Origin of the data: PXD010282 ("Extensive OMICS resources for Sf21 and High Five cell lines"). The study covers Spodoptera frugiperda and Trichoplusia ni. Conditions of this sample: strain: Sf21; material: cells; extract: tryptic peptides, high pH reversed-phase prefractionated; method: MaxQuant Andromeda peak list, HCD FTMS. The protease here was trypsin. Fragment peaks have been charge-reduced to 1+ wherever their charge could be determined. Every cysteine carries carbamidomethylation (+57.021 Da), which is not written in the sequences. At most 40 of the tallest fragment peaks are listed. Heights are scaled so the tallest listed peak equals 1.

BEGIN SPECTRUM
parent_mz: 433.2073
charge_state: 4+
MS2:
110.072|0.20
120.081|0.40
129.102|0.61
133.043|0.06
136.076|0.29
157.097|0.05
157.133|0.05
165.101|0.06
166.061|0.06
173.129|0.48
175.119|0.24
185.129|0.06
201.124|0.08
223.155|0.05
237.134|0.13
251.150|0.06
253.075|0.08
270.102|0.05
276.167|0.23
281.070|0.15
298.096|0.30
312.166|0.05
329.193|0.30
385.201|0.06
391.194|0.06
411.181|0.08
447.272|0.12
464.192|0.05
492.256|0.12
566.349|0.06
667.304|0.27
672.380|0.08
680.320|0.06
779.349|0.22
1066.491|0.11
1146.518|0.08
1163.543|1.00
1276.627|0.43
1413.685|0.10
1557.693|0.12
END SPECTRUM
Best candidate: GVCHLPMRPAFCER (prob. 99%)
Chemical formula: C73H116N24O19S3
Calculated mass: 1728.8011 Da
Precursor mass error: -0.6 ppm
Matched intensity: 59%
Backbone bonds with an ion: 8 of 13
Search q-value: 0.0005
Measured neutral mass: 1728.800 Da
Peak assignments: 175.119 y1+ +R, 464.192 y3+ +CE, 779.349 y6+ +PAF, 1066.491 y8+ +MR, 1163.543 y9+ +P, 1276.627 y10+ +L, 1413.685 y11+ +H, 157.097 b2+ +GV, 1146.518 y9-NH3+, 129.102 a2+, 223.155 HL-CO internal, 251.150 HL internal, 270.102 CH-CO internal, 298.096 CH internal, 385.201 PMR internal, 411.181 CHL internal, 110.072 H immonium, 120.081 F immonium, 133.043 C(cam) immonium